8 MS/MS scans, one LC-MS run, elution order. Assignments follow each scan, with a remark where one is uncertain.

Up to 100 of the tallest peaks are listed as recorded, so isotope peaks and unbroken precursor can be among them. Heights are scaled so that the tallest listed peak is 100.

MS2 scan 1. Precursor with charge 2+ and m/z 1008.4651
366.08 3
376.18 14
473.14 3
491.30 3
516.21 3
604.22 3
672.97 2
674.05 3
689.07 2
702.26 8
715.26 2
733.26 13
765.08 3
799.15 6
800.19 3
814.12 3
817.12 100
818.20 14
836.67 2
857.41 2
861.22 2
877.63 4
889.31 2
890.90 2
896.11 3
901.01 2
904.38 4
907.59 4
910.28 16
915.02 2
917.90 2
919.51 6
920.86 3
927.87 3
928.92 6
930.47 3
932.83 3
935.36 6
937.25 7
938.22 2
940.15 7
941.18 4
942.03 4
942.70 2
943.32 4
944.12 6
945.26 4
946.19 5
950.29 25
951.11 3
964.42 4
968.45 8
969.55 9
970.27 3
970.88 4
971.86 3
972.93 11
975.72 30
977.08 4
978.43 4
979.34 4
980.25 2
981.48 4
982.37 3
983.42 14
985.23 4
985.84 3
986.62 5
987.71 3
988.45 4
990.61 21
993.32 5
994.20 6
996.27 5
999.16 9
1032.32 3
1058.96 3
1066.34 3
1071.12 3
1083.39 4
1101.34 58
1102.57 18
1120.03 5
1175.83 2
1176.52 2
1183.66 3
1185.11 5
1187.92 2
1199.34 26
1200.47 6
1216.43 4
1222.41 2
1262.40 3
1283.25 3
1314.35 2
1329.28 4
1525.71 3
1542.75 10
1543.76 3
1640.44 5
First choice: [TMT6plex]-TGQGEDPS[Phospho]SDELDK[TMT6plex] (0.95)
Precursor error: +0.9 ppm
Backbone bonds with an ion: 8 of 13
From protein: E3 UFM1-protein ligase 1 (Ufl1, Q8CCJ3)
Protein's organism: Mus musculus
Order not shown by the fragments: T1-Q3, G4-E5, P7-S8, S9-D10
Interpreted peaks: 376.18 y1; 473.14 y2-18; 491.30 y2; 516.21 b3; 604.22 y3; 702.26 b5; 715.26 y4-18; 733.26 y4; 817.12 b6; 818.20 b6 isotope; 935.36 y6; 983.42 b8-98; 999.16 prec-18^2; 1101.34 y8-98; 1199.34 y8; 1200.47 y8 isotope; 1216.43 y9-98; 1640.44 b13

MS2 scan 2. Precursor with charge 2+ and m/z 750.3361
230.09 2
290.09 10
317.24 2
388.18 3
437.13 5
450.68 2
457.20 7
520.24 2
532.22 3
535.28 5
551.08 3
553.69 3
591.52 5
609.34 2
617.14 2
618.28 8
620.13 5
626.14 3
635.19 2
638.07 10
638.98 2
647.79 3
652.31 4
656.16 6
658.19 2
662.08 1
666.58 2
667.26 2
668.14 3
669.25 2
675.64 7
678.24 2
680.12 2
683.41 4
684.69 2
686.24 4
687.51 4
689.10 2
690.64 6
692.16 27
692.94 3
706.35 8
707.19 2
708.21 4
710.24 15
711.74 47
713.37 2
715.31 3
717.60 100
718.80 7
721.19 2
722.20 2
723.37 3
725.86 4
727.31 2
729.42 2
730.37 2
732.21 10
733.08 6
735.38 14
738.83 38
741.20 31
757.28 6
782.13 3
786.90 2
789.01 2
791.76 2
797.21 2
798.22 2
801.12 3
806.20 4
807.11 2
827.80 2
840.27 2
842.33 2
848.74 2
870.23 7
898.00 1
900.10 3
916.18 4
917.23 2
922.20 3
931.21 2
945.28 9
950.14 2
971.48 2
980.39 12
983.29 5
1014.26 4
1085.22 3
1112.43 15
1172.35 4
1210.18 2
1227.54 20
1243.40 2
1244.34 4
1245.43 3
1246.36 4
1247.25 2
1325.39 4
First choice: [TMT6plex]-SAS[Phospho]YSYLEDR (0.95)
Precursor error: +2.2 ppm
Backbone bonds with an ion: 5 of 9
From protein: Protein phosphatase 1 regulatory subunit 12A (Ppp1r12a, Q9DBR7)
Protein's organism: Mus musculus
Order not shown by the fragments: S1-A2, Y4-Y6, L7-E8
Interpreted peaks: 290.09 y2; 388.18 b2; 457.20 b3-98; 532.22 y4; 620.13 b4-98; 741.20 prec-18^2; 945.28 y7; 1112.43 y8 or b8-98; 1227.54 b9-98; 1325.39 b9

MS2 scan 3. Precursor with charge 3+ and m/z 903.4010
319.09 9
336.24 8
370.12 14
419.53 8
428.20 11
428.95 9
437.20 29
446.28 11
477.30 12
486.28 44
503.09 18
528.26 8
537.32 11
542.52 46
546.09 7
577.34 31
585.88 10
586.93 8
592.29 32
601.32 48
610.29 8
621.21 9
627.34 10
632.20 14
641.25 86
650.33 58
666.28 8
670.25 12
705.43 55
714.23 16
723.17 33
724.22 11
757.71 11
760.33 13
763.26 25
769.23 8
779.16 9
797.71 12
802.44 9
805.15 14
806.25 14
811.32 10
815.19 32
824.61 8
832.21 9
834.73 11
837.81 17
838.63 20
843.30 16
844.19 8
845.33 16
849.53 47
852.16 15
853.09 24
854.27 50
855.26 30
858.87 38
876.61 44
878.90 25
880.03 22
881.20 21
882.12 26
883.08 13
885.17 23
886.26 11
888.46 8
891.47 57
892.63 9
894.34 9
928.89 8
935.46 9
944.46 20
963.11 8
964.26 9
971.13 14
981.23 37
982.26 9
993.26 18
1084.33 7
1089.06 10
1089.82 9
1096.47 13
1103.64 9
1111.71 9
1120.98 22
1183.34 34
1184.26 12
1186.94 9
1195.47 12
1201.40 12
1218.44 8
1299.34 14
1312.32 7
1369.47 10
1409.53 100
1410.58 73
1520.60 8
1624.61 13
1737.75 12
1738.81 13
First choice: [TMT6plex]-SRS[Phospho]ESDLSQPESDEEGYALSGR (0.50); or [TMT6plex]-S[Phospho]RSESDLSQPESDEEGYALSGR (0.35); or [TMT6plex]-SRSES[Phospho]DLSQPESDEEGYALSGR (0.15)
The site of the modification is ambiguous.
From protein: HECT-type E3 ubiquitin transferase (Herc1, E9PZP8)
Protein's organism: Mus musculus
Interpreted peaks (first sequence): 319.09 y3; 336.24 b4-98^2; 437.20 b6-98^2; 486.28 b6^2; 503.09 y5; 537.32 b8-98^2; 542.52 b7^2; 592.29 y11^2; 601.32 b9-98^2; 650.33 b9^2; 666.28 y6; 705.43 y13^2; 714.23 b11-98^2; 723.17 y7; 724.22 y7 isotope; 757.71 b12-98^2; 763.26 b11^2; 815.19 b13-98^2; 852.16 y8; 928.89 b14^2; 944.46 b15-98^2; 964.26 y9-17; 971.13 b6; 981.23 y9; 982.26 y9 isotope; 993.26 b15^2; 1084.33 b7; 1096.47 y10; 1103.64 b17^2; 1183.34 y11; 1184.26 y11 isotope; 1195.47 b19^2; 1201.40 b9-98; 1218.44 b21-98^2; 1299.34 b9; 1312.32 y12; 1409.53 y13; 1410.58 y13 isotope; 1520.60 y14-17; 1624.61 y15; 1737.75 y16; 1738.81 y16 isotope

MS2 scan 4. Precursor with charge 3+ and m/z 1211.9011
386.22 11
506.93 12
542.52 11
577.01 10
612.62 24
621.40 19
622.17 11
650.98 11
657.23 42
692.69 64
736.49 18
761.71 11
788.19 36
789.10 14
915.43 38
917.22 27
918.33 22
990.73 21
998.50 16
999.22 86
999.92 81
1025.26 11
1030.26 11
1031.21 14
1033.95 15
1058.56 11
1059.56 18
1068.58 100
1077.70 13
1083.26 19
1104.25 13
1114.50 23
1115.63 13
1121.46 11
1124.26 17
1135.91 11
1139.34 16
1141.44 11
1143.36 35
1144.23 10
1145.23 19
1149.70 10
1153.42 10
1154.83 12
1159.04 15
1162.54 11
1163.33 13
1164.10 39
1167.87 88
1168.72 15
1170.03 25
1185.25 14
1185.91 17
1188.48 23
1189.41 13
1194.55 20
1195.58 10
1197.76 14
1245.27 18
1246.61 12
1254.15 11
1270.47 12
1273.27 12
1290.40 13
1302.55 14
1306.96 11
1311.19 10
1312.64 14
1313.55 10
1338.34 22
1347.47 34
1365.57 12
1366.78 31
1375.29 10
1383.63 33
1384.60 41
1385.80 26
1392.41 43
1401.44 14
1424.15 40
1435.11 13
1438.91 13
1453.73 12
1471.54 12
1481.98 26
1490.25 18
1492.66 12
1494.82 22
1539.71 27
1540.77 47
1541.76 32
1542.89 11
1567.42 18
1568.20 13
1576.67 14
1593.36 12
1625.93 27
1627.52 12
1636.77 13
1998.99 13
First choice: [TMT6plex]-RPAASSAAAASAAASS[Phospho]PAGGGGEAQELLEHC[Carbamidomethyl]GVC[Carbamidomethyl]R (0.90); or [TMT6plex]-RPAASSAAAASAAAS[Phospho]SPAGGGGEAQELLEHC[Carbamidomethyl]GVC[Carbamidomethyl]R (0.05)
The site of the modification is ambiguous.
Precursor error: +4.1 ppm
Backbone bonds with an ion: 15 of 34
From protein: Transcription intermediary factor 1-beta (Trim28, Q62318)
Protein's organism: Mus musculus
Order not shown by the fragments: P2-A3, A4-A8, S11-A12, S15-S16, P17-E23, A24-E26, C31-R35
Interpreted peaks (first sequence): 386.22 b1; 506.93 b9^2; 542.52 b10^2; 621.40 b12^2; 650.98 y5; 657.23 b13^2; 692.69 b14^2; 788.19 y6; 789.10 y6 isotope; 917.22 y7; 999.22 y19^2; 1030.26 y8; 1068.58 b24-98^2; 1143.36 y9; 1144.23 y9 isotope; 1302.55 b27^2 or y26-18^2; 1312.64 b13; 1313.55 b13 isotope; 1347.47 y27^2; 1365.57 b14-18; 1383.63 b14; 1424.15 b29^2; 1471.54 y12; 1539.71 b16-98; 1540.77 y32^2; 1636.77 b17-98

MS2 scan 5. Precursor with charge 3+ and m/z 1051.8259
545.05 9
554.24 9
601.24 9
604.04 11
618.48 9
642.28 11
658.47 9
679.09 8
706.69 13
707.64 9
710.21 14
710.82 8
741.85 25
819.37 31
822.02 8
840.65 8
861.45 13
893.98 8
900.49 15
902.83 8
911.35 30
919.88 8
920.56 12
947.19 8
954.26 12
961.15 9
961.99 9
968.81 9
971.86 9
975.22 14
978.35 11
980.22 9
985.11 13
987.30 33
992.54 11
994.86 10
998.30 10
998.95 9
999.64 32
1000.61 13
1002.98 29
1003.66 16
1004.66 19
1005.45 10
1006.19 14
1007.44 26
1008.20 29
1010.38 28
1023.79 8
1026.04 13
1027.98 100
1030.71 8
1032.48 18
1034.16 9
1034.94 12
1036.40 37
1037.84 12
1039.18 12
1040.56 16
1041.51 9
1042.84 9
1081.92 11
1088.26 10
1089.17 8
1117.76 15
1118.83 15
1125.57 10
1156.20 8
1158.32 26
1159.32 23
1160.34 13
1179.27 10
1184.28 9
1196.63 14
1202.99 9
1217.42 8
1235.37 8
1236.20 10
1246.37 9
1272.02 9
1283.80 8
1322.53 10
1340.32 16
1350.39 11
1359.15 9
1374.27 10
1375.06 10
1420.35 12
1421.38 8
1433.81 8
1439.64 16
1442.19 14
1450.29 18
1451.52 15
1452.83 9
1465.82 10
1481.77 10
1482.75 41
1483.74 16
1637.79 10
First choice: [TMT6plex]-EEATYGVWAERDS[Phospho]DEERPSFGGK[TMT6plex] (0.60); or [TMT6plex]-EEATYGVWAERDSDEERPS[Phospho]FGGK[TMT6plex] (0.35)
The site of the modification is ambiguous.
From protein: Tuftelin-interacting protein 11 (Tfip11, Q9ERA6)
Protein's organism: Mus musculus
Interpreted peaks (first sequence): 642.28 b4-18; 819.37 b12^2; 994.86 y15^2; 1088.26 y16^2; 1283.80 b20-98^2

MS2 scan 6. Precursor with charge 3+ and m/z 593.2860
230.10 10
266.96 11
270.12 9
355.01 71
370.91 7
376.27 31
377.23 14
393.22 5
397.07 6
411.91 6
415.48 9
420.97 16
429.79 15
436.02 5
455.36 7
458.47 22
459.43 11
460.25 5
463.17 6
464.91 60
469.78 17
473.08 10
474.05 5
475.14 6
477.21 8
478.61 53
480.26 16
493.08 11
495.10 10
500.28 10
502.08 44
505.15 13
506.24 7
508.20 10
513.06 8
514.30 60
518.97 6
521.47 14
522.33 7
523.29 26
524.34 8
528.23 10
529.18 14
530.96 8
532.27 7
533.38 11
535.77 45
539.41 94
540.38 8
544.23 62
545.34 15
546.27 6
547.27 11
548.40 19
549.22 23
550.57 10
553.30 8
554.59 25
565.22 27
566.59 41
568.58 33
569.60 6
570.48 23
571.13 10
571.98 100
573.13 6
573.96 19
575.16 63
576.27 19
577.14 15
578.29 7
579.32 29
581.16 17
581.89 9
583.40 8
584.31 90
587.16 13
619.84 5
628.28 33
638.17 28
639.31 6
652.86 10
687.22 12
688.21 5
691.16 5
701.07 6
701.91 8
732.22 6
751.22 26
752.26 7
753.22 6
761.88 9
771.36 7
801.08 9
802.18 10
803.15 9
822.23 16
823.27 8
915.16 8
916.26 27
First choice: [TMT6plex]-SGMFS[Phospho]HALDM[Oxidation]K[TMT6plex] (0.50); or [TMT6plex]-S[Phospho]GMFSHALDM[Oxidation]K[TMT6plex] (0.50)
The site of the modification is ambiguous.
From protein: Acetyl-coenzyme A transporter 1 (Slc33a1, Q99J27)
Protein's organism: Mus musculus
Interpreted peaks (first sequence): 376.27 y1; 411.91 y5^2; 429.79 b6-98^2; 477.21 a3; 478.61 b6^2; 480.26 y6^2; 514.30 b7^2; 523.29 y2; 524.34 y2 isotope; 579.32 b9-98^2; 628.28 b9^2; 638.17 y3; 639.31 y3 isotope; 652.86 b10-98^2; 701.91 b10^2; 751.22 y4; 752.26 y4 isotope

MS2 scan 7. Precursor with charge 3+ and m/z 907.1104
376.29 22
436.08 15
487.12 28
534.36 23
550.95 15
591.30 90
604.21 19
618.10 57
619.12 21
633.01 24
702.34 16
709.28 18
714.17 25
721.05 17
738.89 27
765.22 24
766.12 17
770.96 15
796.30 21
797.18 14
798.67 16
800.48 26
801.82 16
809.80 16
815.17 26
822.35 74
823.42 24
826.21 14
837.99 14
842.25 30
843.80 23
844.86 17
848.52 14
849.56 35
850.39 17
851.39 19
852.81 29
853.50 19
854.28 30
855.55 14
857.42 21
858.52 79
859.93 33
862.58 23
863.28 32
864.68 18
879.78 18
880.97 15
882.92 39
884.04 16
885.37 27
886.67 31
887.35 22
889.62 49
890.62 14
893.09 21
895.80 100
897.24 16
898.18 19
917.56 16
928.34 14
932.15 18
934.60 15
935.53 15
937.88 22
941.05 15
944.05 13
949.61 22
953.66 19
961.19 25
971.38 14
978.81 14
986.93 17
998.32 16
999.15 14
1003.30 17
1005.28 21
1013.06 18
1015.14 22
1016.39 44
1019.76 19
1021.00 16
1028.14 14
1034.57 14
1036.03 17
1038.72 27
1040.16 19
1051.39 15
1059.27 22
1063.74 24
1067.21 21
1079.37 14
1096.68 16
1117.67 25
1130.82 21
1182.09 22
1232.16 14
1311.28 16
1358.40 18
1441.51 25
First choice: [TMT6plex]-IGGDAATTVNNNT[Phospho]PDFGFGGQK[TMT6plex] (0.90); or [TMT6plex]-IGGDAATT[Phospho]VNNNTPDFGFGGQK[TMT6plex] (0.05)
The site of the modification is ambiguous.
Precursor error: +1.4 ppm
Backbone bonds with an ion: 9 of 21
From protein: Far upstream element-binding protein 2 (Khsrp, Q3U0V1)
Protein's organism: Mus musculus
Order not shown by the fragments: I1-A5, T8-V9, N12-T13, P14-F16, G19-K22
Interpreted peaks (first sequence): 591.30 y9^2; 618.10 y4; 619.12 y4 isotope; 714.17 b6; 738.89 y11^2; 765.22 y5; 815.17 b7; 822.35 y6; 823.42 y6 isotope; 852.81 y13^2; 1003.30 y16^2; 1038.72 y17^2; 1051.39 b18^2; 1059.27 b20-98^2

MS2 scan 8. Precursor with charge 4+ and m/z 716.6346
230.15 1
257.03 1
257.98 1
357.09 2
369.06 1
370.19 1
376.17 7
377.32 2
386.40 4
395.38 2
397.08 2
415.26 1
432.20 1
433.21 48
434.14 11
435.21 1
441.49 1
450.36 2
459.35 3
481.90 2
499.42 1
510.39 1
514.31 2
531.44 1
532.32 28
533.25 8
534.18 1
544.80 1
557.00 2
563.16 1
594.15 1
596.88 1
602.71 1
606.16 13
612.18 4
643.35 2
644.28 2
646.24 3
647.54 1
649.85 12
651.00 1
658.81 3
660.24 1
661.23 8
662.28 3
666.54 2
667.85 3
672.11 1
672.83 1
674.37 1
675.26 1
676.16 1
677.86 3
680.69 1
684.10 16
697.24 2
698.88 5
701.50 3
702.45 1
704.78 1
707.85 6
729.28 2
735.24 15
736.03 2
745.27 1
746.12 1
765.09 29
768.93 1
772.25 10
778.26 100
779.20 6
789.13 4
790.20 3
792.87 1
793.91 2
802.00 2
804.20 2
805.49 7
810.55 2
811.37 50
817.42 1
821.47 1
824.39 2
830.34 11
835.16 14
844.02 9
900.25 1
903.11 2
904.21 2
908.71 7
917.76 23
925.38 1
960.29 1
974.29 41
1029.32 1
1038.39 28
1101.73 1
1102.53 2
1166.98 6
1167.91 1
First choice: [TMT6plex]-S[Phospho]PPGSARPQELVGTFIQQEVGK[TMT6plex] (0.90); or [TMT6plex]-SPPGS[Phospho]ARPQELVGTFIQQEVGK[TMT6plex] (0.10)
The site of the modification is ambiguous.
Precursor error: +1.6 ppm
Backbone bonds with an ion: 12 of 21
From protein: Protein transport protein Sec16A (Sec16a, E9QAT4)
Protein's organism: Mus musculus
Order not shown by the fragments: S1-S5, A6-P8, Q9-E10, L11-V12, G13-T14
Interpreted peaks (first sequence): 376.17 y1; 377.32 y1 isotope; 433.21 y2; 434.14 y2 isotope; 459.35 y6^2; 532.32 y3; 533.25 y3 isotope; 643.35 y4-18; 658.81 b10^2; 661.23 y4; 662.28 y4 isotope; 666.54 b11-98^2; 735.24 b5; 765.09 b12^2; 778.26 a6; 830.34 y13-17^2 or y13-18^2; 835.16 b14-18^2 or b14-17^2; 844.02 b14^2; 903.11 y14^2; 917.76 b15^2; 974.29 b16^2; 1038.39 b17^2

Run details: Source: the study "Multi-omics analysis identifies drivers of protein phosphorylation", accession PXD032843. The sample derives from Mus musculus. Proteolytic enzyme: trypsin. Note that fragmentation was by CID. The fragment scans are low resolution (about ±0.5 m/z).